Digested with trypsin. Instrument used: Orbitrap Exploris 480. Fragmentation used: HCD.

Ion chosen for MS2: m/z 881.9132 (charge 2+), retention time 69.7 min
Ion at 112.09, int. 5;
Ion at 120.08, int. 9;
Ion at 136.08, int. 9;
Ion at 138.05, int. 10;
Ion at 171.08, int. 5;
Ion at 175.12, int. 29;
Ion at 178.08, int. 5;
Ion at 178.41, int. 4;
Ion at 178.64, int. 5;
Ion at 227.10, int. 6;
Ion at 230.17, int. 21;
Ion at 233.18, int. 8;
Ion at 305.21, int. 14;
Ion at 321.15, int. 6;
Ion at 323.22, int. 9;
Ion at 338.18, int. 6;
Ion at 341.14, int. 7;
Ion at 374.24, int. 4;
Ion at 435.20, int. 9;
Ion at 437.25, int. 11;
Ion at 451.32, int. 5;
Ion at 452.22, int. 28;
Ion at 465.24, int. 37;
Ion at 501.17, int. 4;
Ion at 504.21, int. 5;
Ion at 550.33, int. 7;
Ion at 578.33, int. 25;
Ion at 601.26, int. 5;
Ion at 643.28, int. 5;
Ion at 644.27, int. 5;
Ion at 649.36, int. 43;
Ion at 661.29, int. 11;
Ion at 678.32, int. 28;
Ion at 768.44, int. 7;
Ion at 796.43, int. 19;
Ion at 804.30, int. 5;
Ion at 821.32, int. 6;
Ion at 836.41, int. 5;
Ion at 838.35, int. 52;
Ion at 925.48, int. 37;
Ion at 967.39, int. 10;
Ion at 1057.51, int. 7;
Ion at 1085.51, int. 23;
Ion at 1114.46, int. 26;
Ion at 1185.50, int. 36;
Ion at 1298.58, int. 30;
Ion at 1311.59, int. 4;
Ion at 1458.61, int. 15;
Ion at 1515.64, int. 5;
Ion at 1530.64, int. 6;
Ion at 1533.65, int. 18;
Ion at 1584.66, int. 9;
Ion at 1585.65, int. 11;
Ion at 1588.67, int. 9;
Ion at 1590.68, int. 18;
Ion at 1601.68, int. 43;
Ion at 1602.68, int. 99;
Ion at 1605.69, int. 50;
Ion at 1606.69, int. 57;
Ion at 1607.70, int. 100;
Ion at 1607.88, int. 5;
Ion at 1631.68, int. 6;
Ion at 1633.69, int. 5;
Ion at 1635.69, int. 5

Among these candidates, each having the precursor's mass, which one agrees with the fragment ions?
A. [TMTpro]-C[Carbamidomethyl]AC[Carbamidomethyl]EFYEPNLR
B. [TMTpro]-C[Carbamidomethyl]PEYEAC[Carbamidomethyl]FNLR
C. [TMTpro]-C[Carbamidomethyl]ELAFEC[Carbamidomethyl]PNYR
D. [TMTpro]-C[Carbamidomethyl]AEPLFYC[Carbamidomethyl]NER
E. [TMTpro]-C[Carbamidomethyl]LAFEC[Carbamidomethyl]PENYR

Best fit: E
How many b and y ions does each candidate match? 3 for A, 4 for B, 8 for C, 3 for D and 16 for E.

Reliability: very high
Labelled peaks:
ion	m/z
y1 +R	175.12
y2 +Y	338.18
y3 +N	452.22
y5 +PE	678.32
y6 +C[Carbamidomethyl]	838.35
y7 +E	967.39
y8 +F	1114.46
y9 +A	1185.50
y10 +L	1298.58
b1 +[TMTpro]-C[Carbamidomethyl]	465.24
b2 +L	578.33
b3 +A	649.36
b4 +F	796.43
b5 +E	925.48
b6 +C[Carbamidomethyl]	1085.51
b8 +PE	1311.59
y2-NH3	321.15
y3-NH3	435.20
y5-NH3	661.29
y6-NH3	821.32
a1	437.25
a2	550.33
a4	768.44
a6	1057.51
internal PE	227.10
internal PEN	341.14
internal C[Carbamidomethyl]PEN	501.17
internal PENY	504.21
imm R-NH3	112.09
imm F	120.08
imm Y	136.08
whole tag	305.21